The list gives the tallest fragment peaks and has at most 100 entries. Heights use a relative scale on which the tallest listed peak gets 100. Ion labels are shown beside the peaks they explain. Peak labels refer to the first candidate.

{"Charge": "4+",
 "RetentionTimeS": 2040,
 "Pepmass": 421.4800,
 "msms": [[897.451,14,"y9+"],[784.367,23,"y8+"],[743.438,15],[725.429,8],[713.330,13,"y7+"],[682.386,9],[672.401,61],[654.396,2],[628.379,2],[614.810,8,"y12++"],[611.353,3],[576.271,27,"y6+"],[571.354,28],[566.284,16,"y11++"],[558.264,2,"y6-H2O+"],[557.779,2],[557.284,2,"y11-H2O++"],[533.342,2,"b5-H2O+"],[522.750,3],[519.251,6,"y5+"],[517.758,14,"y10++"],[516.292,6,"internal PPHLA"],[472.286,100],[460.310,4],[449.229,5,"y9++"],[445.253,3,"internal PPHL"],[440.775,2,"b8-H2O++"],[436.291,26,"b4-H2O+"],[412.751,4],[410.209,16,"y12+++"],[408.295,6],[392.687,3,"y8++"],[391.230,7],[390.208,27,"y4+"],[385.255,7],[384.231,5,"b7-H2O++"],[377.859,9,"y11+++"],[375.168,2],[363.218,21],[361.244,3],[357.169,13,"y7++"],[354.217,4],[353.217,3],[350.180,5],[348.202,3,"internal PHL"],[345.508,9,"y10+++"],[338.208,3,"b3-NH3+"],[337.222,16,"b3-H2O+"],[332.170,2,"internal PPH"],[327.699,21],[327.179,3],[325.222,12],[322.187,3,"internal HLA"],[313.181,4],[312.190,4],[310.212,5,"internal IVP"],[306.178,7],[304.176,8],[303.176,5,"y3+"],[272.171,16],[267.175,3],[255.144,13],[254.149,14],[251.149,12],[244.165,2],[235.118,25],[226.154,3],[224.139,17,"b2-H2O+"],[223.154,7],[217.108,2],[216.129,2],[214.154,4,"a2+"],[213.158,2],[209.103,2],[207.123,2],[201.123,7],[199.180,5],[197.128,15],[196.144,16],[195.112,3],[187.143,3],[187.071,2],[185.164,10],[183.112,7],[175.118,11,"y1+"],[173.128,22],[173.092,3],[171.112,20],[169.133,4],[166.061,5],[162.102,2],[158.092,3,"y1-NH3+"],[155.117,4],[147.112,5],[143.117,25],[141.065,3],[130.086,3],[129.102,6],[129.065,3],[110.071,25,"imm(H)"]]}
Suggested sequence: QLIVPPHLAHGESGAR with an M+1 precursor
Match confidence: fairly high, 90%
PTMs: none; Molecular formula: C74H120N24O21; Monoisotopic mass: 1680.9060 Da; Matched intensity: 35%; Bonds covered: 11 of 15; From protein: Peptidyl-prolyl cis-trans isomerase FKBP10 (FKBP10, Q96AY3); Residues: 453-468; Species: Homo sapiens; Precursor neutral mass: 1681.891 Da (M+1 peak); Residues the ladder does not order: Q1-V4, G14-A15

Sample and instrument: Source organism: Homo sapiens. The proteins were cleaved with trypsin. Fragmentation = HCD.